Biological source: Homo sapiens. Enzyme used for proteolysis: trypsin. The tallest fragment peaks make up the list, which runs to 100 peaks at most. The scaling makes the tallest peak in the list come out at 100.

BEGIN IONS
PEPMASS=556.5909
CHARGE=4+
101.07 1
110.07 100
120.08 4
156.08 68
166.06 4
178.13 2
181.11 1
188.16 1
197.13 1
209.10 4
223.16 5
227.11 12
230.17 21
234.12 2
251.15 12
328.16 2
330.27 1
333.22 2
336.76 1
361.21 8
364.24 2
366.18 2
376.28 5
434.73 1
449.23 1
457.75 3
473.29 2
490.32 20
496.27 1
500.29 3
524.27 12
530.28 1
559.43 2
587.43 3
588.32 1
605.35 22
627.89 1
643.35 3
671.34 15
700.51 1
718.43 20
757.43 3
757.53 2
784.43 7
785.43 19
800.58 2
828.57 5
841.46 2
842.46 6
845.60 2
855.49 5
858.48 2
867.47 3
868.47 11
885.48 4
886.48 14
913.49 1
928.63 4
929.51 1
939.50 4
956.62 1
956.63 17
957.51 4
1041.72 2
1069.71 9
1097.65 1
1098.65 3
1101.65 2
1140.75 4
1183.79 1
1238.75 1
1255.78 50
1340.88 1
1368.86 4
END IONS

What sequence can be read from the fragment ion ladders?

The precursor ion at m/z 556.5909 carries charge 4+, so its neutral mass is 2222.334 Da.

For the y series, read from the C-terminus and start from water plus a proton (19.018):
y1 376.28: +357.26 = K(+229.16)
y2 490.32: +114.04 = N
y3 605.35: +115.03 = D
y4 718.43: +113.08 = L/I
y5 855.49: +137.06 = H
Last y -> MH+ (whole peptide): 1367.85 = an unassigned stretch

b ladder as read from the N-terminus, with a proton (1.007) as the base:
b1 587.43: +586.42 = K(+229.16) with the terminal +229.16
b2 700.51: +113.08 = L/I
b3 757.53: +57.02 = G
b4 828.57: +71.04 = A
b5 956.63: +128.06 = Q
b6 1069.71: +113.08 = L/I
b7 1140.75: +71.04 = A
b8 1255.78: +115.03 = D
b9 1368.86: +113.08 = L/I

Peptide: [TMT6plex]-K[TMT6plex]LGAQLADLHLDNK[TMT6plex] | calculated mass: 2222.336 Da. The mass differences alone cannot distinguish L from I.

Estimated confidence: high
Labelled peaks: 376.28 is y1; 490.32 is y2; 605.35 is y3; 718.43 is y4; 855.49 is y5; 587.43 is b1; 700.51 is b2; 757.53 is b3; 828.57 is b4; 956.63 is b5; 1069.71 is b6; 1140.75 is b7; 1255.78 is b8; 1368.86 is b9; 473.29 is y2-NH3; 588.32 is y3-NH3; 1238.75 is b8-NH3; 559.43 is a1; 800.58 is a4; 928.63 is a5; 1041.72 is a6; 223.16 is LH-CO internal; 251.15 is LH internal; 364.24 is LHL internal; 366.18 is DLH internal; 101.07 is immonium Q; 110.07 is immonium H; 230.17 is tag ion